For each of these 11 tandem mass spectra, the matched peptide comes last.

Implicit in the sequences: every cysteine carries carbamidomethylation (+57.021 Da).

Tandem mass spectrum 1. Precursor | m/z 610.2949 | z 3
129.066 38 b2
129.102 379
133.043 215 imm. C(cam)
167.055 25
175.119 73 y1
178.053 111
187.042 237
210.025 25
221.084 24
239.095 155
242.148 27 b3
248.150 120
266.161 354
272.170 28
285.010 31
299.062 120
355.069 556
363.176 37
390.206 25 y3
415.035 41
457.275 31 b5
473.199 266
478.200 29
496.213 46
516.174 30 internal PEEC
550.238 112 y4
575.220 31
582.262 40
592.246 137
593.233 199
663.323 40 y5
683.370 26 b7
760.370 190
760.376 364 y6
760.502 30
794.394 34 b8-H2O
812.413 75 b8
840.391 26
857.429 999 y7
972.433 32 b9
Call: GALKSPEECPPLCSQR, confident
Chemical formula: C75H125N23O26S2
Protein: Multiple epidermal growth factor-like domains protein 8 (MEGF8, Q7Z7M0)
Taxon: Homo sapiens
Order taken from the database: G1-A2, K4-S5, P6-E7, S14-Q15

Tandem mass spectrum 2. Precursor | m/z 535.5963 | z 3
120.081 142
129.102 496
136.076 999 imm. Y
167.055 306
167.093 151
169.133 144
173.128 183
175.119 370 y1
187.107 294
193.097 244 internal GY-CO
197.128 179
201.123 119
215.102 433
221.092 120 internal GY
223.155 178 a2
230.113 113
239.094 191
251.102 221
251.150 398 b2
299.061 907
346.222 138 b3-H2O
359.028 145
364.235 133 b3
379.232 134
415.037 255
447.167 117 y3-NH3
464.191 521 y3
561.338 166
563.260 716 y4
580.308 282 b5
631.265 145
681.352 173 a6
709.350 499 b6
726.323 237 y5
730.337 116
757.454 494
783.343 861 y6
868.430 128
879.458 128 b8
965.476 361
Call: HLITDELGYVCER, confident
Chemical formula: C69H109N19O23S
Protein: SREBP regulating gene protein (SPRING1, Q9H741)
Taxon: Homo sapiens
Order taken from the database: H1-L2, T4-D5, C11-E12

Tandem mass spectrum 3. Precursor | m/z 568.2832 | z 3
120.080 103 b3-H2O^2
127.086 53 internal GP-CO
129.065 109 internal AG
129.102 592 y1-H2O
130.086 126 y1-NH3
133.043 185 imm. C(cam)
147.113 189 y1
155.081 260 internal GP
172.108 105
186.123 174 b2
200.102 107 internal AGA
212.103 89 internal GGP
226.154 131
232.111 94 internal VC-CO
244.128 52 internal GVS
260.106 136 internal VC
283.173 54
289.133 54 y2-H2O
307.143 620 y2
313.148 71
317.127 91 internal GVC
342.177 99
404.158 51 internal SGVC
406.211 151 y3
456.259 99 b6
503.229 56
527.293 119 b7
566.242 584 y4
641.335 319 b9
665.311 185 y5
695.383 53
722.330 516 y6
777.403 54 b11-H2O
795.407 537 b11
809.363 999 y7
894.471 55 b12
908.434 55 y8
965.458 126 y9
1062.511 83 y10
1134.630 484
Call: GKAGAAAGGPGVSGVCVCK, confident
Chemical formula: C69H119N23O23S2
Protein: Insulin-like growth factor-binding protein 7 (IGFBP7, Q16270)
Taxon: Homo sapiens
Order taken from the database: G1-K2, A3-A6

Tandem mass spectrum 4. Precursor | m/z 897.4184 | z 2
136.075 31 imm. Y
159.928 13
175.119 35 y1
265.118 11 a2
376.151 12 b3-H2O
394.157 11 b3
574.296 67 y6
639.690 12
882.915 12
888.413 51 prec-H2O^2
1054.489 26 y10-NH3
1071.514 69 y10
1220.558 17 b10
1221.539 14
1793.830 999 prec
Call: EYTVTEPERDGASPSR, probable
Chemical formula: C74H116N22O30
Protein: Nidogen-1 (NID1, P14543)
Taxon: Homo sapiens
Order taken from the database: E1-T3, V4-E6, P7-D10, G11-S15

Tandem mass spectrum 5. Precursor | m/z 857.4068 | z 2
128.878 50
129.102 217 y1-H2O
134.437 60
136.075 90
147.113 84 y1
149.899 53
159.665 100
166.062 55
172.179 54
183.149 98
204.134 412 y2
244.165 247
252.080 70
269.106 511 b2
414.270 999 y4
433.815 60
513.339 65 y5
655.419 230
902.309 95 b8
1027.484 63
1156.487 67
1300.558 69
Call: MHCSAEGEWLVPIGK, probable
Chemical formula: C75H116N20O22S2
Order taken from the database: M1-H2, C3-E8, W9-L10, P12-I13

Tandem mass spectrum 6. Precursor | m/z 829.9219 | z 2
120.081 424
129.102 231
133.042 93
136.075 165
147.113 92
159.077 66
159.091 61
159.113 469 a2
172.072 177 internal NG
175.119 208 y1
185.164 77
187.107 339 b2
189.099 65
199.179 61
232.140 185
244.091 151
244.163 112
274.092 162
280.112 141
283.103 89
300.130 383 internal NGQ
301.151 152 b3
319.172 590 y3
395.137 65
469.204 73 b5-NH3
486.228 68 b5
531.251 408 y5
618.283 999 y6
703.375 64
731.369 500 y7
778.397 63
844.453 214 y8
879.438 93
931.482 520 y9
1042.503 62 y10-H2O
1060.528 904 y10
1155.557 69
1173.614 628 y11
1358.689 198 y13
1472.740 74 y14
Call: SVNGQIESLISPDGSR, confident
Chemical formula: C68H115N21O27
Protein: Collagen alpha-1(III) chain (COL3A1, P02461)
Taxon: Homo sapiens
Order taken from the database: S1-V2, G4-Q5, P12-D13, G14-S15

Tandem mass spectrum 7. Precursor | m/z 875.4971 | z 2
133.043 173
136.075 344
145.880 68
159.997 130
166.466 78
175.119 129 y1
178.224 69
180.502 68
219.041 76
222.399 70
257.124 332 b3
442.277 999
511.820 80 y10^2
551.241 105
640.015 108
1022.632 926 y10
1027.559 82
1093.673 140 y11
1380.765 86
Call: QGALSEAAPPGTVIALVR, probable
Chemical formula: C77H132N22O24
Protein: Protocadherin-17 (PCDH17, O14917)
Taxon: Homo sapiens
Order taken from the database: Q1-A3, L4-A7, P9-V17

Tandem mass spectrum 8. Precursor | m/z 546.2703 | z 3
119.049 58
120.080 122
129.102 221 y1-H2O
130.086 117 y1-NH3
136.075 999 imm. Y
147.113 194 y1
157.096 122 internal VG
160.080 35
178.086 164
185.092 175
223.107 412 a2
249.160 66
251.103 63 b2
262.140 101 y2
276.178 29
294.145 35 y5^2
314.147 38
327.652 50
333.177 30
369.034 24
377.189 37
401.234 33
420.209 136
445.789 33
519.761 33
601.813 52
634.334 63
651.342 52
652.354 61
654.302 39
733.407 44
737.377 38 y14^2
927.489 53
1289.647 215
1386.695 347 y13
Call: YSM(+15.99)VGGNLVINNPDK, probable
Chemical formula: C70H113N19O24S
Protein: Contactin-1 (CNTN1, Q12860)
Taxon: Homo sapiens
Order taken from the database: M3-I10, N11-P13

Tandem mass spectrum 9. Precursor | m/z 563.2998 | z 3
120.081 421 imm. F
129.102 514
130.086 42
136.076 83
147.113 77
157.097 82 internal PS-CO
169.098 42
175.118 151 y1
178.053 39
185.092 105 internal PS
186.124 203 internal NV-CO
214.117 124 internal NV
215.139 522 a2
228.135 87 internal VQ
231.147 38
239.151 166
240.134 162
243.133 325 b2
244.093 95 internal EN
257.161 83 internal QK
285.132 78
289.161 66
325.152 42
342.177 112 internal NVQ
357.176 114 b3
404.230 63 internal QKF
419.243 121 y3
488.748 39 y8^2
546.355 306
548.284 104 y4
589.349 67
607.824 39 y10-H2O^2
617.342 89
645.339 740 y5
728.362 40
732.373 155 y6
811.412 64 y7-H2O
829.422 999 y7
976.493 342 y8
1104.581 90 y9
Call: LENVQKFPSPEMIR, confident
Chemical formula: C75H122N20O22S
Protein: Secretogranin-2 (SCG2, P13521)
Taxon: Homo sapiens
Order taken from the database: L1-E2, V4-Q5, M12-I13

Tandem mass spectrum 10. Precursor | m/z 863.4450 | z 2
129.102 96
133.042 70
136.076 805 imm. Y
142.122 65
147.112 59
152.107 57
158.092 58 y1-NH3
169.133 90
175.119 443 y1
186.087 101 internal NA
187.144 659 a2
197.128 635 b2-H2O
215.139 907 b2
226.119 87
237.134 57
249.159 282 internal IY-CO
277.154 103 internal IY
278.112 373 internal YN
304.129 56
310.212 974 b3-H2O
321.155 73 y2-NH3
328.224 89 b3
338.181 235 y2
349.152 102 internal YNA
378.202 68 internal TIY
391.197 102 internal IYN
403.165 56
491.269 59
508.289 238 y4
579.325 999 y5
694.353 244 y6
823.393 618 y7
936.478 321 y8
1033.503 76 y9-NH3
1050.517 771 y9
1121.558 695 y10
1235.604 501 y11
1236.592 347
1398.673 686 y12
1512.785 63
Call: LTIYNANIEDAGIYR, confident
Chemical formula: C77H120N20O25
Protein: Neural cell adhesion molecule 2 (NCAM2, O15394)
Taxon: Homo sapiens
Order taken from the database: L1-T2, G12-I13

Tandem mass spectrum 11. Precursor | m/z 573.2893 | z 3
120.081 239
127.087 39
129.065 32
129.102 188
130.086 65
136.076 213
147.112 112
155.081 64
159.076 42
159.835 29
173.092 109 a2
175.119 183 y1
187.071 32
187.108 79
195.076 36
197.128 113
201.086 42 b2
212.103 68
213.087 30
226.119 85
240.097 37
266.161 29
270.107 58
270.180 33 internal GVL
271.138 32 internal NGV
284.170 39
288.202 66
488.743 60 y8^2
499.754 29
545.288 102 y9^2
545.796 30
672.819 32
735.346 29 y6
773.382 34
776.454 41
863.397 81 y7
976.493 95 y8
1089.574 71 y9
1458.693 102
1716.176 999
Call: EAASNGVLIQMEKGDR, probable
Chemical formula: C70H120N22O26S
Protein: Cerebellin-1 (CBLN1, P23435)
Taxon: Homo sapiens
Order taken from the database: E1-A2, A3-V7, M11-D15

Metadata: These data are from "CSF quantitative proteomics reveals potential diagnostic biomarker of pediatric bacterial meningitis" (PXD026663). The sample was prepared from Homo sapiens. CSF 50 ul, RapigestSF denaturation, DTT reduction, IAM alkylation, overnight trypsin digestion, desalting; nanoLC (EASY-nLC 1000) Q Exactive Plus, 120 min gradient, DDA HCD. Digestion protease: trypsin. Peaks come from MaxQuant's processed lists, in which most multiply charged fragments are given as 1+.